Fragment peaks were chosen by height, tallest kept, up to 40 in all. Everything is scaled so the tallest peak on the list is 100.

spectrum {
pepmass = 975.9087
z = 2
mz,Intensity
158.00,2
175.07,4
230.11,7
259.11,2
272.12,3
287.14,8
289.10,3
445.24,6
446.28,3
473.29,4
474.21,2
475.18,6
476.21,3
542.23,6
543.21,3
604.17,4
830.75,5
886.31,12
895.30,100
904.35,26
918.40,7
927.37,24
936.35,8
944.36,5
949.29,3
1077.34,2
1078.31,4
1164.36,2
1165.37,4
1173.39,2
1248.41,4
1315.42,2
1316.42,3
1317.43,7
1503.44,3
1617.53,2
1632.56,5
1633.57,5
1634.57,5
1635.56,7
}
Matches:
- (tmt)-GWS(ph)M(ox)SEQSEESVGGR 65%
- (tmt)-GWSM(ox)S(ph)EQSEESVGGR 30%
- (tmt)-GWSM(ox)SEQS(ph)EESVGGR 5%
From protein: LIM domain and actin-binding protein 1 (LIMA1, Q9UHB6)
Organism: Homo sapiens
Measured neutral mass: 1949.803 Da
Assigned peaks (first sequence): 158.00 is y(1)-NH3, 175.07 is y(1), 259.11 is a(1), 272.12 is y(3)-NH3, 287.14 is b(1), 289.10 is y(3), 445.24 is a(2), 473.29 is b(2), 475.18 is y(5), 542.23 is b(3)-H3PO4, 543.21 is b(3)-H3PO4 13C, 604.17 is y(6), 927.37 is prec-H3PO4(2+), 1077.34 is y(10), 1164.36 is y(11)

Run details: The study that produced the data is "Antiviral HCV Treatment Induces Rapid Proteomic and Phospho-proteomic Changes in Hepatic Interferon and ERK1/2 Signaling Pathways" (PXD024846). Source species: Homo sapiens. Sample details: material: liver biopsy; clinical group: chronic hepatitis C virus infection; treatment: before and after direct-acting antiviral therapy mixed in TMT plex. The peptides were measured on Orbitrap Fusion. Fragment tolerance: 0.5 m/z.